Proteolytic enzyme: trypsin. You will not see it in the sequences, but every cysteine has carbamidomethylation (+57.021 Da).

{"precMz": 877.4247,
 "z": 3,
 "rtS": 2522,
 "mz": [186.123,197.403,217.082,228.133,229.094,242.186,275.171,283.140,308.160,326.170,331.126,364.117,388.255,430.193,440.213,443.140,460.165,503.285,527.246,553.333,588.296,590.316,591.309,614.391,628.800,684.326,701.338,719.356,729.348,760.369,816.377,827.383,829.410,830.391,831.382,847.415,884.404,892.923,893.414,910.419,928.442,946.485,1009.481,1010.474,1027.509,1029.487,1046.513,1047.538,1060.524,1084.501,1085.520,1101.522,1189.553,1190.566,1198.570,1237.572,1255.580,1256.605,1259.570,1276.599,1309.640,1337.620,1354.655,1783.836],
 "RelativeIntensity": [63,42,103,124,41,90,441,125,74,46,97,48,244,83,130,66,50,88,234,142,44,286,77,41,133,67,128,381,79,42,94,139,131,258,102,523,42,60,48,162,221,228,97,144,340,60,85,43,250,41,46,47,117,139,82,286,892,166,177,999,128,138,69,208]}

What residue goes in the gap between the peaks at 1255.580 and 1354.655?
The distance between the peaks is 99.075, which fits the residue mass of valine (V), 99.068.

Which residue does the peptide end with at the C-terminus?
Q, glutamine.

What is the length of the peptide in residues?
It contains 25 residues.

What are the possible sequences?
[Gln->pyro-Glu]-QTINSGKDTVGNGVSENVQESDLKQ, 0.99

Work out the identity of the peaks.
186.123: internal GK
217.082: internal DT
228.133: internal IN
229.094: internal GNG
242.186: internal LK
275.171: y2
308.160: b3-H2O
326.170: b3
331.126: internal SEN
388.255: y3
430.193: internal VSEN
440.213: b4
460.165: internal QESD
503.285: y4
527.246: b5
590.316: y5
701.338: y6-H2O
719.356: y6
827.383: b8
829.410: y7-H2O
830.391: y7-NH3
847.415: y7
910.419: b9-H2O
928.442: b9
946.485: y8
1009.481: b10-H2O
1010.474: b10-NH3
1027.509: b10
1060.524: y9
1189.553: y10
1190.566: y10 M+1
1198.570: b12
1237.572: b13-H2O
1255.580: b13
1259.570: y11-NH3
1276.599: y11
1337.620: b14-NH3
1354.655: b14
1783.836: b18

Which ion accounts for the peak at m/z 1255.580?
The peak at m/z 1255.580 is b13: the first 13 residues (QTINSGKDTVGNG), charge 1+.

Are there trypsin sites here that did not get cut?
2, after K7 and K24.

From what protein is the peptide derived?
Chorismate synthase (SMACR_04156, A0A8S8ZSF5), residues 524 to 548.